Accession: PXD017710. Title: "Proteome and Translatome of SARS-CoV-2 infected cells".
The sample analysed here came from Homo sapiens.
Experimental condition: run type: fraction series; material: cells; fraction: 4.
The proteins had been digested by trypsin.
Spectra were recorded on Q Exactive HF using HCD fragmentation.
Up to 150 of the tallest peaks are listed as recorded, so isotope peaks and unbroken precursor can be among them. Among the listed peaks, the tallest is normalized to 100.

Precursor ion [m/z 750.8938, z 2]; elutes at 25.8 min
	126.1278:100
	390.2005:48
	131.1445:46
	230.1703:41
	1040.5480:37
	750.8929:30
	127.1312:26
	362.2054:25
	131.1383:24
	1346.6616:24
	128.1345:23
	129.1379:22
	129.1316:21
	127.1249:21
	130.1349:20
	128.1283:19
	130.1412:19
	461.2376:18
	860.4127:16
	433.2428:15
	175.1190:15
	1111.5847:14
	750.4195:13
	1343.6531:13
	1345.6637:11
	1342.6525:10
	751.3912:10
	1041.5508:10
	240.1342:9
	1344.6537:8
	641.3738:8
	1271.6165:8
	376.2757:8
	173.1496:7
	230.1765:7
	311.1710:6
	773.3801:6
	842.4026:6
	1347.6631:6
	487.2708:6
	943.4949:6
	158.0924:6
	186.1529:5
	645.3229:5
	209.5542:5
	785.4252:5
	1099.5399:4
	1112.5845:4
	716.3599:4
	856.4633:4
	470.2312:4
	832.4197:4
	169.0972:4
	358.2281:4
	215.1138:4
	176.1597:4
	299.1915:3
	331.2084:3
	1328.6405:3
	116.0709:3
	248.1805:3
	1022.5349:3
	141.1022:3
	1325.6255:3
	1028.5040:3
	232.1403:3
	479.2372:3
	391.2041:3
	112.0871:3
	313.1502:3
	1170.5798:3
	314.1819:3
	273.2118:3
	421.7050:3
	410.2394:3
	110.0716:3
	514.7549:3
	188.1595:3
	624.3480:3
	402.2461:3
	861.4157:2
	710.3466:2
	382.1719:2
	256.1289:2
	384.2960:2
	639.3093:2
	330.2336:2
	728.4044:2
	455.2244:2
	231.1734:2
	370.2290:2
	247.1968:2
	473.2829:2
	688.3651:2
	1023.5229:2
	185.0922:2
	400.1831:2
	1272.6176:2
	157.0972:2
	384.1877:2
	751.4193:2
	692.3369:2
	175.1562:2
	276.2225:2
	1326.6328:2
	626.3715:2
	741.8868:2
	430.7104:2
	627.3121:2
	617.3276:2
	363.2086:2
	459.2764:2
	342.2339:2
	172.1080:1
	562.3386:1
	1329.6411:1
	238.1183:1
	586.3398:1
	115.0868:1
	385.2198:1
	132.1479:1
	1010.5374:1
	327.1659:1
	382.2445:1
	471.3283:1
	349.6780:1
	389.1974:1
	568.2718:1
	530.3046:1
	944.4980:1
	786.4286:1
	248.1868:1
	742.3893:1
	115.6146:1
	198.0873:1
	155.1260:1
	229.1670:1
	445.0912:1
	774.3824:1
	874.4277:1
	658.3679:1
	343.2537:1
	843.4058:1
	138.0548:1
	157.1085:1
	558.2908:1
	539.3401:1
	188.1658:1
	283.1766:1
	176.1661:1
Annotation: 175.1190 y1 +R, 232.1403 y2 +G, 331.2084 y3 +V, 402.2461 y4 +A, 473.2829 y5 +A, 641.3738 y7 +PA, 728.4044 y8 +S, 785.4252 y9 +G, 856.4633 y10 +A, 943.4949 y11 +S, 1040.5480 y12 +P, 1111.5847 y13 +A, 390.2005 b1 +[+229.1629]-C[+57.0215], 461.2376 b2 +A, 558.2908 b3 +P, 645.3229 b4 +S, 716.3599 b5 +A, 773.3801 b6 +G, 860.4127 b7 +S, 1028.5040 b9 +PA, 1099.5399 b10 +A, 1170.5798 b11 +A, 157.1085 y1-H2O, 158.0924 y1-NH3, 215.1138 y2-NH3, 314.1819 y3-NH3, 385.2198 y4-NH3, 624.3480 y7-NH3, 1022.5349 y12-H2O, 1023.5229 y12-NH3, 627.3121 b4-H2O, 842.4026 b7-H2O, 362.2054 a1, 433.2428 a2, 617.3276 a4, 688.3651 a5, 832.4197 a7, 741.8868 parent-H2O++, 750.8929 parent++, 141.1022 internal-AP-CO, 157.0972 internal-VG, 169.0972 internal-AP, 185.0922 internal-PS, 238.1183 internal-APS-H2O, 240.1342 internal-PAA, 256.1289 internal-APS, 311.1710 internal-PAAA, 313.1502 internal-PSAG, 327.1659 internal-APSA, 400.1831 internal-PSAGS, 410.2394 internal-PAAAV, 112.0871 R-NH3 immonium, 230.1703 cleaved tag, 126.1278 tag reporter, 127.1249 tag reporter, 127.1312 tag reporter, 128.1283 tag reporter, 128.1345 tag reporter, 129.1316 tag reporter, 129.1379 tag reporter, 130.1349 tag reporter, 130.1412 tag reporter, 131.1383 tag reporter, 131.1445 tag reporter, 132.1479 tag reporter 13C, 231.1734 cleaved tag 13C, 363.2086 a1 13C, 391.2041 b1 13C, 742.3893 parent-H2O++ 13C, 751.3912 parent++ 13C, 774.3824 b6 13C, 786.4286 y9 13C, 843.4058 b7-H2O 13C, 861.4157 b7 13C, 944.4980 y11 13C, 1041.5508 y12 13C, 1112.5845 y13 13C
Potential peptides: {"[+229.1629]-C[+57.0215]APSAGSPAAAVGR": "99%"}
Theoretical neutral mass: 1499.7718 Da | Precursor error: +0.9 ppm | Share of listed intensity explained: 76% | Bond coverage: 12 of 13 | Organism: Homo sapiens | Neutral mass: 1499.773 Da | Residues whose order the peaks leave open: P8-A9